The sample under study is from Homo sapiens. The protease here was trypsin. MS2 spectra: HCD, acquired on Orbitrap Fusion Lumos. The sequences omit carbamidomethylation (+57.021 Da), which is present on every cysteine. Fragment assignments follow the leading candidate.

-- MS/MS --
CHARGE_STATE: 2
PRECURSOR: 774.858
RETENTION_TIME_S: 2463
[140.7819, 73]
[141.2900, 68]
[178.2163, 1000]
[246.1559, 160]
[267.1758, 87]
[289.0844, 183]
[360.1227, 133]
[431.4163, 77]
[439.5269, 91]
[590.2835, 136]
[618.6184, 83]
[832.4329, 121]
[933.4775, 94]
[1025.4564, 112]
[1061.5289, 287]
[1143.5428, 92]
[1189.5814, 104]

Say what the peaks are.
246.1559	y2+ +AR
590.2835	y5+ +TNE
832.4329	y6+ +K[GG]
933.4775	y7+ +T
1061.5289	y8+ +Q
1189.5814	y9+ +Q
289.0844	b2+ +[Acetyl]-MD
360.1227	b3+ +A

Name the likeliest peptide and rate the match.
[Acetyl]-MDAQQTK[GG]TNEAR, secure

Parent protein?
Isoform 2 of NEDD8-activating enzyme E1 regulatory subunit (NAE1, Q13564-2), residues 1 to 12.